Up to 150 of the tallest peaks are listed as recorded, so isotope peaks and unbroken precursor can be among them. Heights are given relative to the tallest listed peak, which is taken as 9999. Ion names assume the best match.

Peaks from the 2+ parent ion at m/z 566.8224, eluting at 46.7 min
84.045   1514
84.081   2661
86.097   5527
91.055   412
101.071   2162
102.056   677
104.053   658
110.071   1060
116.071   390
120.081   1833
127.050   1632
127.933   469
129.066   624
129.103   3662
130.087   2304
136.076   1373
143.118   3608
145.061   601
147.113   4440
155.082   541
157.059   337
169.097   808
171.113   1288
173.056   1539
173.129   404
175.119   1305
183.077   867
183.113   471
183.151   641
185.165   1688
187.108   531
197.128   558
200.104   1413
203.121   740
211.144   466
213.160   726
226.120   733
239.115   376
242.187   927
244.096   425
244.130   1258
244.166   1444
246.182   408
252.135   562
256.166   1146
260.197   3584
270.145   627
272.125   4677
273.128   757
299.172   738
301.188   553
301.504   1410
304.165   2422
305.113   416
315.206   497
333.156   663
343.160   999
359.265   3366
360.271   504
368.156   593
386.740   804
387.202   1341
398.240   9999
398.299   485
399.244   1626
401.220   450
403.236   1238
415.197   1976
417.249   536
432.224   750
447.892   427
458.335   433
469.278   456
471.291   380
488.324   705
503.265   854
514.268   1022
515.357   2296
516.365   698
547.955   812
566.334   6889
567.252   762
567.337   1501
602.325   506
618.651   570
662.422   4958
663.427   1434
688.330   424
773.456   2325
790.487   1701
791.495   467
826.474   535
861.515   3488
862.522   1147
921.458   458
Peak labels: imm Q-NH3 (84.045), imm K-NH3 (84.081), imm L/I (86.097), imm Q (101.071), imm F (120.081), y1-H2O+ (129.103), y1-NH3+ (130.087), a2+ (145.061), y1+ (147.113), b2+ (173.056), y2-H2O+ (242.187), a3+ (244.130), int. GVV (256.166), y2+ (260.197), b3+ (272.125), b3+ isotope (273.128), int. VAQ (299.172), int. FGV (304.165), int. QFG (333.156), b4+ (343.160), y3+ (359.265), y3+ isotope (360.271), int. FGVV (403.236), int. QFGV (432.224), y4+ (458.335), y5+ (515.357), y5+ isotope (516.365), y6+ (662.422), y6+ isotope (663.427), y7-NH3+ (773.456), y7+ (790.487), y7+ isotope (791.495), y8+ (861.515), y8+ isotope (862.522)
Best candidate: GDVAQFGVVLK
Conf.: confident, 99%
Alternative assignments: none found
Modifications: none
Calculated monoisotopic mass: 1131.6288 Da
Matched intensity: 51%
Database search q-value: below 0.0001

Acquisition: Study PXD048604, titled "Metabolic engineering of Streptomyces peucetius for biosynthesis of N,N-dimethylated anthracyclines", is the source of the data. Species of origin: Streptomyces peucetius subsp. caesius. The digesting enzyme was trypsin. Peptides were fragmented with HCD and the spectra were recorded on Q Exactive HF.